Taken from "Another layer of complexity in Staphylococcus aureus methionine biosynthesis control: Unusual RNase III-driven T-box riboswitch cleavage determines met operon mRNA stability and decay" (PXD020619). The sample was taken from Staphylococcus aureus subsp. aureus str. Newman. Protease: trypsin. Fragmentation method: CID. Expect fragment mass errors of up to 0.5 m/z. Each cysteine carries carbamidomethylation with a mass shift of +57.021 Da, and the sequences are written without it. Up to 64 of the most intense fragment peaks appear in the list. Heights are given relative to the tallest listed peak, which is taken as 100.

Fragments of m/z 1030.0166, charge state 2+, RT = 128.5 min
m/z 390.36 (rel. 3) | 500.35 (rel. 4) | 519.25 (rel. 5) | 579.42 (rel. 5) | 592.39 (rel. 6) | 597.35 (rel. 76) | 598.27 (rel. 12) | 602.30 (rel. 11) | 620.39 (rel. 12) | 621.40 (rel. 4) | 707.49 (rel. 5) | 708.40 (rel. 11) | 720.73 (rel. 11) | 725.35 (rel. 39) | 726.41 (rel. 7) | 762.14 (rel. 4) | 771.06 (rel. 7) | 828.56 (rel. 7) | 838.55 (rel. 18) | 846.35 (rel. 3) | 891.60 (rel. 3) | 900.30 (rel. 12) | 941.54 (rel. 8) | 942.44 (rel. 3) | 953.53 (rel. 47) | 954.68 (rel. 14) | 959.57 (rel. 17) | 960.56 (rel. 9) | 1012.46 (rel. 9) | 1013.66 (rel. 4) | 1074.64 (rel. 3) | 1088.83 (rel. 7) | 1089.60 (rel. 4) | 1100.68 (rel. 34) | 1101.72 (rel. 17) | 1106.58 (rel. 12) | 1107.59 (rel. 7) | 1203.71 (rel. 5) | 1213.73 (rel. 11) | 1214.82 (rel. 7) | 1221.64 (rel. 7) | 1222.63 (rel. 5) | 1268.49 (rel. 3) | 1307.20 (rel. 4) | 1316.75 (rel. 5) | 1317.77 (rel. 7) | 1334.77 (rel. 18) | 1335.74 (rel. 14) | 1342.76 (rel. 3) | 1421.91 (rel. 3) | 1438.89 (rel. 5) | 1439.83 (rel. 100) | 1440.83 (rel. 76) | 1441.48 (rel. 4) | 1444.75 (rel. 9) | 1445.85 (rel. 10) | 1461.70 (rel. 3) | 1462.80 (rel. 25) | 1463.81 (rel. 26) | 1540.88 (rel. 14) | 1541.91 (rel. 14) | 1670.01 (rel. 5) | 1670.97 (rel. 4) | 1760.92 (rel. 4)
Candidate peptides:
1. FIEETPELFDIQPSLDR(+10.01), near certain, 99%
Modifications: a heavy SILAC label on R17; Elemental formula: C87[13C]6H141N17[15N]4O31; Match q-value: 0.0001; Protein's organism: Staphylococcus aureus; Precursor neutral mass: 2058.019 Da; Residues whose order the peaks leave open: F1-I2, S14-R17
Assigned peaks: {"b3": 390.36, "y4": 500.35, "b4": 519.25, "y5-H2O": 579.42, "a5": 592.39, "y5": 597.35, "y5 13C": 598.27, "b5-H2O": 602.30, "b5": 620.39, "b5 13C": 621.40, "y6-H2O": 707.49, "y6-NH3": 708.40, "y12++": 720.73, "y6": 725.35, "y6 13C": 726.41, "y13++": 771.06, "b7-H2O": 828.56, "y7": 838.55, "b7": 846.35, "y15++": 900.30, "b8-H2O": 941.54, "b8-H2O 13C": 942.44, "y8": 953.53, "y8 13C": 954.68, "b8": 959.57, "b8 13C": 960.56, "y9": 1100.68, "y9 13C": 1101.72, "b9": 1106.58, "b9 13C": 1107.59, "b10-H2O": 1203.71, "y10": 1213.73, "y10 13C": 1214.82, "b10": 1221.64, "b10 13C": 1222.63, "b11-H2O": 1316.75, "b11": 1334.77, "b11 13C": 1335.74, "y11": 1342.76, "y12-H2O": 1421.91, "y12": 1439.83, "y12 13C": 1440.83, "b12-H2O": 1444.75, "b12-NH3": 1445.85, "b12": 1462.80, "b12 13C": 1463.81, "y13": 1540.88, "y13 13C": 1541.91, "y14": 1670.01, "y14 13C": 1670.97}